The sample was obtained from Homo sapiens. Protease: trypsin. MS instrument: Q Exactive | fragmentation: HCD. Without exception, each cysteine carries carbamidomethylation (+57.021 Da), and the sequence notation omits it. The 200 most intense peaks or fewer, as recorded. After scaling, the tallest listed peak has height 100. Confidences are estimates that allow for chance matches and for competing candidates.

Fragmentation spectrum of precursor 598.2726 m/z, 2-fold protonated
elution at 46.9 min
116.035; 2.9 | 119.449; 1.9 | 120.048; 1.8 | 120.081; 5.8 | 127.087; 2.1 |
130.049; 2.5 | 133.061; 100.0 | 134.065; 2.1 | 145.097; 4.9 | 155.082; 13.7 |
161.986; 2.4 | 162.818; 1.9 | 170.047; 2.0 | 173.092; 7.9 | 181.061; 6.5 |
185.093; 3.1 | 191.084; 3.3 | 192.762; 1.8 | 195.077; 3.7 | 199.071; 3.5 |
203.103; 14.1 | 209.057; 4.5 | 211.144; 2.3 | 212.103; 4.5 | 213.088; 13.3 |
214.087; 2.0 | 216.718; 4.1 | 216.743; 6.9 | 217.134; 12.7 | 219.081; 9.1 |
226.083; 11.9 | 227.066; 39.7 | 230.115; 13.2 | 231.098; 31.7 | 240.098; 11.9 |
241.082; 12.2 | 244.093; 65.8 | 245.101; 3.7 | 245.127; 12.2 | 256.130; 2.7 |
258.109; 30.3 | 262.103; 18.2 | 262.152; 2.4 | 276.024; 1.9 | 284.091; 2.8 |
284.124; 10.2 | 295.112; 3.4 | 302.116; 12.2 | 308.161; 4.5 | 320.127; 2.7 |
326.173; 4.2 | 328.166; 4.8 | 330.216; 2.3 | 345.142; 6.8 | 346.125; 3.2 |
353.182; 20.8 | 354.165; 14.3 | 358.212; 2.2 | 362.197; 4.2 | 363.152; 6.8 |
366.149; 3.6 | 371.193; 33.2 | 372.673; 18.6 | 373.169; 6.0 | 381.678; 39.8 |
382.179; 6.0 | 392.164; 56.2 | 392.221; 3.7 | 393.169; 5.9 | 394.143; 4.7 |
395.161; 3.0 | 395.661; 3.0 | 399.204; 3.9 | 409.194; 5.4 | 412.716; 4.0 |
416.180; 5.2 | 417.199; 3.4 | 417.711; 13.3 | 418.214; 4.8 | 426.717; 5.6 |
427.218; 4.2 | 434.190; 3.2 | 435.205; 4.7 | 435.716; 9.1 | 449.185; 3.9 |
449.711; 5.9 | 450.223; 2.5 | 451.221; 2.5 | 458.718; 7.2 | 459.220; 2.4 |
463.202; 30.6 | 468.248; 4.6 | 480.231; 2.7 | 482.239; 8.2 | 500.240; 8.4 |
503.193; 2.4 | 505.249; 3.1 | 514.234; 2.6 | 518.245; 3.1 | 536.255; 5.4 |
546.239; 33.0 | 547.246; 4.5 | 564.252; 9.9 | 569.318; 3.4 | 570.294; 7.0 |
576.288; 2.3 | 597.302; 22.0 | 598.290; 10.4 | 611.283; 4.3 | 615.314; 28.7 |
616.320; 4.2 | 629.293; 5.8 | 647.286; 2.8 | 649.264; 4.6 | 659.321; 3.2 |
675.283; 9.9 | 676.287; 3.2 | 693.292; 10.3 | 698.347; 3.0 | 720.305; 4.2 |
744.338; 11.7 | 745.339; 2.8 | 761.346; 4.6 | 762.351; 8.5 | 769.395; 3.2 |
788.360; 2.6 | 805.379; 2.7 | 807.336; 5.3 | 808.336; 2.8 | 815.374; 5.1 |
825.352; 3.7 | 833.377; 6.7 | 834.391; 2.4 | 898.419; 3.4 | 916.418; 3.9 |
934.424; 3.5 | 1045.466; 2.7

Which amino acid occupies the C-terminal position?
Asparagine [N].

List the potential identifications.
- QELPFM(ox)ATEN 99%

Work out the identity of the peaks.
116.035 y1-NH3, 120.081 imm F, 133.061 y1, 134.065 y1 M+1, 145.097 int. AT-CO, 155.082 int. AT-H2O, 173.092 int. AT, 191.084 int. M(ox)A-CO, 203.103 int. TE-CO, 211.144 int. LP, 213.088 int. TE-H2O, 217.134 int. PF-CO, 219.081 int. M(ox)A, 230.115 a2, 231.098 int. TE, 240.098 b2-H2O, 241.082 b2-NH3, 244.093 y2-H2O, 245.127 int. PF, 258.109 b2, 262.103 y2, 295.112 int. FM(ox), 302.116 int. M(ox)AT-H2O, 320.127 int. M(ox)AT, 345.142 y3-H2O, 346.125 y3-NH3, 353.182 b3-H2O, 354.165 b3-NH3, 358.212 int. LPF, 363.152 y3, 366.149 int. FM(ox)A, 371.193 b3, 392.164 int. PFM(ox), 393.169 int. PFM(ox) M+1, 416.180 y4-H2O, 434.190 y4, 451.221 b4-NH3, 463.202 int. PFM(ox)A, 468.248 b4, 505.249 int. LPFM(ox), 564.252 int. PFM(ox)AT, 615.314 b5, 616.320 b5 M+1, 693.292 int. PFM(ox)ATE, 698.347 b6-CH4SO, 744.338 b6-H2O, 745.339 b6-H2O M+1, 761.346 y7-CH4SO, 762.351 b6, 769.395 b7-CH4SO, 807.336 y7-H2O, 808.336 y7-H2O M+1, 815.374 b7-H2O, 825.352 y7, 916.418 b8-H2O, 1045.466 b9-H2O

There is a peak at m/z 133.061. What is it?
The signal at m/z 133.061 corresponds to y1, namely the last residue (N), charge 1+.

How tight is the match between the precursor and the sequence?
The expected m/z is 598.2686, making the error +6.7 ppm.

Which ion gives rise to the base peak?
The peak at m/z 133.061 is assigned to y1, which represents the last residue (N), charge 1+.